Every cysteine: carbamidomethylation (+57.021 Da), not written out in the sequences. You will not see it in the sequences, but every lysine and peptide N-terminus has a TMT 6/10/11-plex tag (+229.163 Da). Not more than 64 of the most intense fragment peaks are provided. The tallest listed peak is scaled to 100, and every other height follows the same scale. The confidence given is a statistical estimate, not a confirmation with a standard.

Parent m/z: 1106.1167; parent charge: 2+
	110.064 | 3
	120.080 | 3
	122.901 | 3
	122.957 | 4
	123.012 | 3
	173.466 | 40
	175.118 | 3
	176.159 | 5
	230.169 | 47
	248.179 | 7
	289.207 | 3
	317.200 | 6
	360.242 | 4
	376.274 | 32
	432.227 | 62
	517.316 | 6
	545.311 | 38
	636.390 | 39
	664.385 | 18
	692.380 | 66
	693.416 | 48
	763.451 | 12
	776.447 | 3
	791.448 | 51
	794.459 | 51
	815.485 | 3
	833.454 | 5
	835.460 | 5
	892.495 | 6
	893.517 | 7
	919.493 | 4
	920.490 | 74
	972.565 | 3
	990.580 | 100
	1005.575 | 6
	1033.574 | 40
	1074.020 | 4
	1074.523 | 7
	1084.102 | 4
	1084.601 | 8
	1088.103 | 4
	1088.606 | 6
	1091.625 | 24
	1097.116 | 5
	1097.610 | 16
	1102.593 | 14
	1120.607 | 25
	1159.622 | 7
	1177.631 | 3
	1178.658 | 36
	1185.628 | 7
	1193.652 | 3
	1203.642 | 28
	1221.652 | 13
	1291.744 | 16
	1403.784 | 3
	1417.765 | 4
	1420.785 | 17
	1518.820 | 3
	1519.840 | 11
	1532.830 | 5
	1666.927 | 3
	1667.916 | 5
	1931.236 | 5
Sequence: SDLFVELSTPVTGPYK, probability 99%
Modified residues: only the fixed ones | Chemical formula: C97[13C]8H165N19[15N]2O30 | Explained intensity: 86% | Cleavages seen: 13 of 15 | Protein match: aldehyde dehydrogenase (NAD(+)) (CTHT_0006570, G0RYG1) | Specificity: one end was not made by the enzyme
Fragment assignments: 120.080 Imm-F; 230.169 cleaved tag; 289.207 a1; 317.200 b1; 376.274 y1; 432.227 b2; 517.316 a3; 545.311 b3; 636.390 y3; 664.385 a4; 692.380 b4; 693.416 y4; 763.451 a5; 776.447 y5-H2O; 791.448 b5; 794.459 y5; 892.495 a6; 920.490 b6; 972.565 y7-H2O; 990.580 y7; 1005.575 a7; 1033.574 b7; 1091.625 y8; 1097.116 p-H2O++; 1097.610 p-NH3++; 1102.593 b8-H2O; 1120.607 b8; 1178.658 y9; 1193.652 a9; 1203.642 b9-H2O; 1221.652 b9; 1291.744 y10; 1417.765 b11; 1420.785 y11; 1518.820 b12; 1519.840 y12; 1666.927 y13; 1667.916 y13 isotope

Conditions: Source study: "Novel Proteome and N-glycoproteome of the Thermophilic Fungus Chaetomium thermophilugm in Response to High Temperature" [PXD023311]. The specimen is from Thermochaetoides thermophila. The sample: strain: CGMCC 3.17990; material: mycelium; medium: CCM medium; time: 3 days growth; temperature: 30, 50 and 55 °C mixed in one TMT set; fraction: 11. The sample was digested using trypsin. Recorded with HCD fragmentation (instrument: Q Exactive Plus).